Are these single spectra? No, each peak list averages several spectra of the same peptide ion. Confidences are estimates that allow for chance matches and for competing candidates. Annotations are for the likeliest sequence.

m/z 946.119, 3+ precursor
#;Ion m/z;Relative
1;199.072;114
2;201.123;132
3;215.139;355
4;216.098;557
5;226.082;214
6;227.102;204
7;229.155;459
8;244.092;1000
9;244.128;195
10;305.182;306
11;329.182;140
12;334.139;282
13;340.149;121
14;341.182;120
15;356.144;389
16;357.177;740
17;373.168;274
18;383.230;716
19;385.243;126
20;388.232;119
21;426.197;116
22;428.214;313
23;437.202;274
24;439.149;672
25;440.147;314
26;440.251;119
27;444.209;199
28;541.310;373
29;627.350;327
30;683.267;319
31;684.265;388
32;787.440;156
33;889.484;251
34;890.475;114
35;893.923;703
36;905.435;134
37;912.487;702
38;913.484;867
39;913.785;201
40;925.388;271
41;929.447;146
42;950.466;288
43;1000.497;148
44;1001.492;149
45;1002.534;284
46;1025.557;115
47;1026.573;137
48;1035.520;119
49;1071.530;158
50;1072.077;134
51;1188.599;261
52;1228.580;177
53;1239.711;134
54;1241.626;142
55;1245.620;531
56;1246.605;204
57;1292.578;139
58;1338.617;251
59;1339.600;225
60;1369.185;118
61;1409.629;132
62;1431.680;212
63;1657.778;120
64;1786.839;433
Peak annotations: {"305.182": "y3 +SAK", "541.310": "y5 +HV", "787.440": "y7 +FV", "1002.534": "y9 +SQ", "1188.599": "y11 +GE", "1245.620": "y12 +G", "1786.839": "y16", "893.923": "y16 2+", "950.466": "y17 2+ +L", "244.092": "b2 +NE", "357.177": "b3 +L", "444.209": "b4 +S", "201.123": "y2-NH3", "226.082": "b2-H2O", "340.149": "b3-NH3", "426.197": "b4-H2O", "216.098": "a2", "329.182": "a3", "356.144": "internal-PEE", "1246.605": "y12 13C"}
Likeliest peptide: NELSQYGI(+31.99)LPEEWGGESQFVHVSAK
Confidence: 0.99
Lower-ranked matches: none found
Modifications: dioxidation on I8; Elemental formula: C126H186N32O43; Protein match: Translation initiation factor IF-2 (infB, P0A705); Protein positions: 512-536; Organism: Escherichia coli

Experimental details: Sample: Escherichia coli. Which fragmentation method? HCD.